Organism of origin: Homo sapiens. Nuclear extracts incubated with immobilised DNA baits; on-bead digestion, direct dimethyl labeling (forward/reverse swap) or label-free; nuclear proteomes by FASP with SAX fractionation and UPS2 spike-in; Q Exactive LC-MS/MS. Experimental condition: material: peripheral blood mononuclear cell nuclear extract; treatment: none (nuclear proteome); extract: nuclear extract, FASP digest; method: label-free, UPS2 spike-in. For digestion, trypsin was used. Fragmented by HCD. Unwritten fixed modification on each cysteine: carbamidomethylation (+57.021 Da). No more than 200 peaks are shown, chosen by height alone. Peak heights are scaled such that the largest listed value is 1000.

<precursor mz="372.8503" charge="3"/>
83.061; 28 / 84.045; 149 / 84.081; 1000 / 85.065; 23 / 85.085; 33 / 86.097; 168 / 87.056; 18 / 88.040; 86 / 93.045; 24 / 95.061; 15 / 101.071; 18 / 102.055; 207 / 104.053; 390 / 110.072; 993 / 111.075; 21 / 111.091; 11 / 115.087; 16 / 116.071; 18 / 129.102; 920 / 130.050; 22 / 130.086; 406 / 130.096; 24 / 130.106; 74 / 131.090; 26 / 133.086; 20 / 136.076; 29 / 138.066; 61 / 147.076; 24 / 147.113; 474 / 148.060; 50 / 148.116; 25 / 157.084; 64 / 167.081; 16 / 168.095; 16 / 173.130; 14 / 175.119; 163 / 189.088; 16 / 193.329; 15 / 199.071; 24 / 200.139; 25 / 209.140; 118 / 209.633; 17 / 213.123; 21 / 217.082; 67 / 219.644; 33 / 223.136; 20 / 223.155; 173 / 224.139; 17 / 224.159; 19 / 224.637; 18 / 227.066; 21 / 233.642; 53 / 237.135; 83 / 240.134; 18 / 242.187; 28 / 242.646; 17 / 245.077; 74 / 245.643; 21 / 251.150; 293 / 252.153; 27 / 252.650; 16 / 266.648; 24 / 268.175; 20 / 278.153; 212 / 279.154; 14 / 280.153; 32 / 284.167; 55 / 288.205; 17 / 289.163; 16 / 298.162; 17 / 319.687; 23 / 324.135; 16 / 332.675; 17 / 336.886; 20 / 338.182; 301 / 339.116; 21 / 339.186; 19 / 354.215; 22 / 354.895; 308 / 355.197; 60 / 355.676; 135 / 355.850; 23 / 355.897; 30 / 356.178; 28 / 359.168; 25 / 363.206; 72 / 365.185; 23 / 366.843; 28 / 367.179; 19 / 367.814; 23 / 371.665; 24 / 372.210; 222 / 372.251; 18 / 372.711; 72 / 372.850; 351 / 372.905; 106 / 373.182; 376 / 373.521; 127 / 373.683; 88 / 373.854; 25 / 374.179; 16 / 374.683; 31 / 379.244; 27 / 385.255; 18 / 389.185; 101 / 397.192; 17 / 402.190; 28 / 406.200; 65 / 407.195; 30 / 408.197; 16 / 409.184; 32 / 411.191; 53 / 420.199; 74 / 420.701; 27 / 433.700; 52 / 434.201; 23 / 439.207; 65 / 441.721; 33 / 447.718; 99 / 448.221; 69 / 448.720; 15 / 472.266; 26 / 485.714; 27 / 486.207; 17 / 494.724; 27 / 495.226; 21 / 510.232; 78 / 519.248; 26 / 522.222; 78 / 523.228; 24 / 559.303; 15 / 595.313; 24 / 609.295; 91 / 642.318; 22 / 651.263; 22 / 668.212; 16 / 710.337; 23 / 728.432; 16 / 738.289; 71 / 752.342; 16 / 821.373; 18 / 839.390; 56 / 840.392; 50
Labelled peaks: {"147.113": "y1 +K", "278.153": "y2 +M", "407.195": "y3 +E", "522.222": "y4 +D", "651.263": "y5 +E", "738.289": "y6 +S", "433.700": "y7++ +K", "251.150": "b2 +HL", "379.244": "b3 +K", "233.642": "b4++ +S", "595.313": "b5 +E", "298.162": "b5++", "710.337": "b6 +D", "355.676": "b6++", "839.390": "b7 +E", "420.199": "b7++", "485.714": "b8++ +M", "129.102": "y1-H2O", "130.086": "y1-NH3", "389.185": "y3-H2O", "224.637": "b4-H2O++", "821.373": "b7-H2O", "411.191": "b7-H2O++", "223.155": "a2", "366.843": "parent-H2O+++", "372.850": "parent+++", "189.088": "int SE-CO", "199.071": "int SE-H2O", "217.082": "int SE", "227.066": "int ED-H2O", "242.187": "int LK", "245.077": "int ED", "84.045": "imm E-H2O", "84.081": "imm K-NH3", "86.097": "imm L/I", "88.040": "imm D", "102.055": "imm E", "104.053": "imm M", "110.072": "imm H", "85.085": "imm K-NH3 isotope", "111.075": "imm H isotope", "131.090": "y1-NH3 isotope", "148.116": "y1 isotope", "224.159": "a2 isotope", "252.153": "b2 isotope", "279.154": "y2 isotope", "356.178": "b6++ isotope", "367.179": "parent-H2O+++ isotope", "373.182": "parent+++ isotope", "408.197": "y3 isotope", "420.701": "b7++ isotope", "434.201": "y7++ isotope", "523.228": "y4 isotope", "840.392": "b7 isotope"}
Rank 1: HLKSEDEMK
How sure: 99%
Theoretical neutral mass: 1115.5281 Da | Mass error: +0.9 ppm | From protein: Myoglobin (MB, P02144) | Organism: Homo sapiens